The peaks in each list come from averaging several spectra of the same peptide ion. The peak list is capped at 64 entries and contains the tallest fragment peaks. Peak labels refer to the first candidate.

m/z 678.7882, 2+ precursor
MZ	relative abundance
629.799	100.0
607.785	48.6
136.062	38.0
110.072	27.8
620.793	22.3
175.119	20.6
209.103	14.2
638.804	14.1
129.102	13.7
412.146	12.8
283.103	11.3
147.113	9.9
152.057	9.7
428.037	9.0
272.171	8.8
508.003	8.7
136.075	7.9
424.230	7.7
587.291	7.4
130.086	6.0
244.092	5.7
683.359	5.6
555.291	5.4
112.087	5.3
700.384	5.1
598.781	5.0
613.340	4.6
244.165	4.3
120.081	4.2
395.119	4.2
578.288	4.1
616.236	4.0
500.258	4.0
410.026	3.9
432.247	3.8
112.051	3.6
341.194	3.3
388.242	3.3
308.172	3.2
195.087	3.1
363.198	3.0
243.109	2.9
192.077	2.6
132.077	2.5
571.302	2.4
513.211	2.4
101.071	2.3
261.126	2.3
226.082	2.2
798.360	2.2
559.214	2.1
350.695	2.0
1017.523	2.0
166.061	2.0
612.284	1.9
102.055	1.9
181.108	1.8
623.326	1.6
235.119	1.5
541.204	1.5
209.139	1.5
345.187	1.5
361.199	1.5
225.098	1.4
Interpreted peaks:
175.119  y1
388.242  y3
798.360  y7
283.103  b3
412.146  b4
559.214  b5
616.236  b6
700.384  y7-H3PO4
350.695  y7-H3PO4 2+
424.230  y8-H3PO4 2+
395.119  b4-NH3
541.204  b5-H2O
629.799  precursor-H3PO4 2+
102.055  immonium E
112.087  immonium R-NH3
120.081  immonium F
Best hit: Q[Gln->pyro-Glu]GNEFGAT[Phospho]TGRR (weak) / Q[Gln->pyro-Glu]GNEFGATT[Phospho]GRR (weak)
Protein: Adenylosuccinate synthetase (purA, P0A7D4)
Position in protein: 294-305
Taxon: Escherichia coli

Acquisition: The biological source of the sample is Escherichia coli. Which fragmentation method? HCD.